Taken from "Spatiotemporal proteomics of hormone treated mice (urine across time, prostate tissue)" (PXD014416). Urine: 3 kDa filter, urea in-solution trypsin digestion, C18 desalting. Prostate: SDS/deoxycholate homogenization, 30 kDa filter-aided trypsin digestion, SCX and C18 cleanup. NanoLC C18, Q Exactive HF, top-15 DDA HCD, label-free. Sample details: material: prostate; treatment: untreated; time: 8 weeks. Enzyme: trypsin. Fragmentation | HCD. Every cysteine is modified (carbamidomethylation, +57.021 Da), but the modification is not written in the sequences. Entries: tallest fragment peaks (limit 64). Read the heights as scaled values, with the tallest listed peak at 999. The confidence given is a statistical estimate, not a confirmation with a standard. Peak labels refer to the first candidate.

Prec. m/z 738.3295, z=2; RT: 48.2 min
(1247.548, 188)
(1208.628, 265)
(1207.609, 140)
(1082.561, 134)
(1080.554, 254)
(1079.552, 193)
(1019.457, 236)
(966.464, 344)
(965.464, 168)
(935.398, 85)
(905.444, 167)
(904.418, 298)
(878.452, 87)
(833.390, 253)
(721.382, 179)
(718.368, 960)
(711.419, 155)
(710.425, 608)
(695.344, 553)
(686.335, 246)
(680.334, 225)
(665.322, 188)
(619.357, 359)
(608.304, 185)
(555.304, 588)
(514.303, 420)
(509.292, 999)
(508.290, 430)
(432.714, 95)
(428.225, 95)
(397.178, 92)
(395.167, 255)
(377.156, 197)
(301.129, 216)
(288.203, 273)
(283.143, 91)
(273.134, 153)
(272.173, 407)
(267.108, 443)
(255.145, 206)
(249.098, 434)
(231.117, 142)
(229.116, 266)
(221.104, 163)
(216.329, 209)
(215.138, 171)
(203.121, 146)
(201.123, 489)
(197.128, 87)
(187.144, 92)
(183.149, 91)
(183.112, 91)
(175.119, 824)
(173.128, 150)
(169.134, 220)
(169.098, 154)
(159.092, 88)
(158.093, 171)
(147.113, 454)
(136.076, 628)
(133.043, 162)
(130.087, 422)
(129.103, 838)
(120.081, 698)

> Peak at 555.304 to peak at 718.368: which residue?
Observed difference: 163.064. Matching residue: tyrosine (Y). Residue mass: 163.063.

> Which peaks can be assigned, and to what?
136.076	immonium Y
158.093	y1-NH3
159.092	immonium W
175.119	y1
201.123	a2
229.116	b2
255.145	y2-NH3
272.173	y2
555.304	y4
718.368	y5
833.390	y6
904.418	y7
1019.457	y8
1247.548	y10

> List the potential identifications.
1. VENNDADYPWPR | 0.99